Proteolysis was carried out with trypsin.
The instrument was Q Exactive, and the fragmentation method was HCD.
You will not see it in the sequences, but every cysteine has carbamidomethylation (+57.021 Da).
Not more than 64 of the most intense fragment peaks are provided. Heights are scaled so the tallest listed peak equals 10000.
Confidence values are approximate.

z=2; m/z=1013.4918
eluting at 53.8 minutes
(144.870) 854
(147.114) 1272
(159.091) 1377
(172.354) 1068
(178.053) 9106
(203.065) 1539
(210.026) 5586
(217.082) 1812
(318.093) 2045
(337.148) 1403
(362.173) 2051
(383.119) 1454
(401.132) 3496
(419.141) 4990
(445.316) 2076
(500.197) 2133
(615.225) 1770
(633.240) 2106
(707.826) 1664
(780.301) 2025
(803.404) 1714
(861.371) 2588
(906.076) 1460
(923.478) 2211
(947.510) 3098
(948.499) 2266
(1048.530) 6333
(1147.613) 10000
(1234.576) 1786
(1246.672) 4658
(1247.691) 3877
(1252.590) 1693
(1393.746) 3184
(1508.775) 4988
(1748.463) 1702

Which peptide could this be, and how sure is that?
SDDTVDFVVTGSWGDKAVK
ID confidence: 99%

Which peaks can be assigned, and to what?
147.114 = y1, 159.091 = immonium W, 203.065 = b2, 217.082 = int(DT), 318.093 = b3, 362.173 = int(VDF), 401.132 = b4-H2O, 419.141 = b4, 445.316 = y4, 500.197 = b5-H2O, 615.225 = b6-H2O, 633.240 = b6, 780.301 = b7, 861.371 = b8-H2O, 947.510 = y9, 1048.530 = y10, 1147.613 = y11, 1246.672 = y12, 1393.746 = y13, 1508.775 = y14

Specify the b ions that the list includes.
b2, b3, b4, b6 and b7.

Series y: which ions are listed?
y1, y4, y9, y10, y11, y12, y13 and y14.

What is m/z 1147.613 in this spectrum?
Peak at m/z 1147.613, assigned y11: the last 11 residues (VTGSWGDKAVK), charge 1+.